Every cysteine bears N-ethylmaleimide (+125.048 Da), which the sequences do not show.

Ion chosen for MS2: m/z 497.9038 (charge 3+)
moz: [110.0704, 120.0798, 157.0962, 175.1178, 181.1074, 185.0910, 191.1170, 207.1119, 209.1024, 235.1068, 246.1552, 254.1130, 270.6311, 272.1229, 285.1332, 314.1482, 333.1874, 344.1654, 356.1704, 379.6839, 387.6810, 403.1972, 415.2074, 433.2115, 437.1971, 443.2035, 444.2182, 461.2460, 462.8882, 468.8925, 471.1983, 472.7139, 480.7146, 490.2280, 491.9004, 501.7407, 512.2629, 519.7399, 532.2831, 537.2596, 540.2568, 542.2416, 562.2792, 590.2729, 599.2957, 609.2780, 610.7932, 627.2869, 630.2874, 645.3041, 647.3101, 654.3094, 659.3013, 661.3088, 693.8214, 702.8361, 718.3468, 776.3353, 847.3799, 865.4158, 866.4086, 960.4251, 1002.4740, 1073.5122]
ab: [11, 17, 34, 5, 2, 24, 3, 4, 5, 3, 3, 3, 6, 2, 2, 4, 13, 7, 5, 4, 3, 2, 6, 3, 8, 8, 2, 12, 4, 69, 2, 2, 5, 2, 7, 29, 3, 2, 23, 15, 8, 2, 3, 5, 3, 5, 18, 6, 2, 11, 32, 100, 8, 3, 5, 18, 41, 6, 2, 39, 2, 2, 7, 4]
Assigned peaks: y12++ (654.3094), y13+++ (468.8925), y7 (718.3468), y8 (865.4158), a2 (157.0962), y6 (647.3101), y9++ (501.7407), b2 (185.0910), y5 (532.2831), y11++ (610.7932), y13++ (702.8361), imm F (120.0798), y10++ (537.2596), y3 (333.1874), y4 (461.2460), y12-H2O++ (645.3041), imm H (110.0704), int SFAH (443.2035), int PSFAH (540.2568), b13++ (659.3013), parent-H2O+++ (491.9004), y9 (1002.4740), b6 (627.2869), int FAH (356.1704), int AH (209.1024), b6-H2O (609.2780), y1 (175.1178), b9++ (480.7146), int SF-CO (207.1119), b6++ (314.1482), y10 (1073.5122), b3-H2O (254.1130), b7++ (387.6810), int SF (235.1068), a6 (599.2957), y2 (246.1552), y8++ (433.2115), y4-NH3 (444.2182), b3 (272.1229), b9 (960.4251), y6-NH3 (630.2874), int HF (285.1332), int PSFA (403.1972), int HFAD (471.1983), b5 (490.2280), int AH-CO (181.1074)
Candidates: {"SPSFAHFADAQSAR": "very high"}
Mods: none
Elemental formula: C65H94N20O21
Precursor neutral mass: 1490.690 Da

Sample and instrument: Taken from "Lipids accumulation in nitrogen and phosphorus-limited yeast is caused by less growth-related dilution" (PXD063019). Species in the dataset: Yarrowia lipolytica and Rhodotorula toruloides. The sample: strain: IFO0880; material: cells; method: label-free data-dependent acquisition, Orbitrap Fusion Lumos. The proteins were cleaved with trypsin. Fragmentation method: HCD.